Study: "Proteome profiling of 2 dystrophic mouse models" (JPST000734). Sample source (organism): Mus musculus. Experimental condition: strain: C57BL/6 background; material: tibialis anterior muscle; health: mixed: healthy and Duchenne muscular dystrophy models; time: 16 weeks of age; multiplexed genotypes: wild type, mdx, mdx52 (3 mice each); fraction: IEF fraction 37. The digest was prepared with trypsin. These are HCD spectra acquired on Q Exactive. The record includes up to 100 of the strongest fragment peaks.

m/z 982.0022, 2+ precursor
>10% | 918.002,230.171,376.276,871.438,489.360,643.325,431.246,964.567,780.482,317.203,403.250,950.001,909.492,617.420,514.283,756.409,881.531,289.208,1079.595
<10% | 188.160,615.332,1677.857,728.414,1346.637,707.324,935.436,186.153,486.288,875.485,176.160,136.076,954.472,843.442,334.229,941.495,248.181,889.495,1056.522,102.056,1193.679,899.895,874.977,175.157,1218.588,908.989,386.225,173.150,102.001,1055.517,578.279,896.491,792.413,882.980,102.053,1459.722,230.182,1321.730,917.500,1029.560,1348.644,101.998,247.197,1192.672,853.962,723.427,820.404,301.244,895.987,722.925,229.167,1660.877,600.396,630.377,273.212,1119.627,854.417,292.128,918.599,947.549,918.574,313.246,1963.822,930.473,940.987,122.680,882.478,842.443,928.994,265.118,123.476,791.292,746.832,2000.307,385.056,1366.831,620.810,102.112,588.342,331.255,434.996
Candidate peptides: {"(tmt)-SNM(ox)EIDM(ox)TYQLK(tmt)": "99%"}
Intensity explained: 58%; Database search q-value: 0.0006; Source protein: Rho-associated protein kinase 2 (Rock2, P70336); Protein positions: 684-695; Organism: Mus musculus; Precursor neutral mass: 1961.990 Da
Peak labels: tag ion (230.171), y1 (376.276), b6-64 (871.438), y2 (489.360), b4-64 (643.325), b2 (431.246), y6-64 (964.567), y4 (780.482), b1 (317.203), a2 (403.250), precursor-64^2 (950.001), y3 (617.420), b3-64 (514.283), b5-64 (756.409), y5 (881.531), a1 (289.208), y7-64 (1079.595), b4 (707.324), b6 (935.436), Y immonium (136.076), E immonium (102.056), b3 (578.279), a5 (792.413), y9-64 (1321.730), y8-64 (1192.672), b5 (820.404), y3-17 (600.396)